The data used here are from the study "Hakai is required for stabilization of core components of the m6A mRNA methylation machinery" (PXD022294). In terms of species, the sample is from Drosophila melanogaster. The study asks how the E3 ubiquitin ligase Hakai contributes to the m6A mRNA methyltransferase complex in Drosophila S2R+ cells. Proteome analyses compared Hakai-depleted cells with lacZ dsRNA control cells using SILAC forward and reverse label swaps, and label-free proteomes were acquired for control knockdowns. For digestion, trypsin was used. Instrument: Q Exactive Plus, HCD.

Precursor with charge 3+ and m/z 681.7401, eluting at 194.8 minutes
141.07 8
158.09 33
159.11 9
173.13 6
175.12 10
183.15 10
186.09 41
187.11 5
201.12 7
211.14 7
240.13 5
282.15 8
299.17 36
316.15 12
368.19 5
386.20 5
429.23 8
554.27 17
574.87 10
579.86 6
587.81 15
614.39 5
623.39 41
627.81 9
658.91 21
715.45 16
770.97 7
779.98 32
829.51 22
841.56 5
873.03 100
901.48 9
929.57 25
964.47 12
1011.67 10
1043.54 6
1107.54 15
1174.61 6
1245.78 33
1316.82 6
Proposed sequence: NAISVEIAPHGLLQAILKR, 0.99
Modified residues: none
Formula: C92H159N27O25
Theoretical neutral mass: 2042.2000 Da
Backbone bonds with an ion: 11 of 18
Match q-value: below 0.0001
Neutral mass: 2042.198 Da
Fragment assignments: a2 (158.09) | int. SV-CO (159.11) | int. IS-CO (173.13) | y1 (175.12) | b2 (186.09) | int. SV (187.11) | int. IS (201.12) | b3-NH3 (282.15) | b3 (299.17) | int. SVE (316.15) | b4-H2O (368.19) | b4 (386.20) | int. ISVE (429.23) | y10++ (574.87) | y11++ (623.39) | y12++ (658.91) | y13++ (715.45) | y14-H2O++ (770.97) | y14++ (779.98) | y15++ (829.51) | y7 (841.56) | y16++ (873.03) | y17++ (929.57) | y9 (1011.67) | y11 (1245.78) | y12 (1316.82)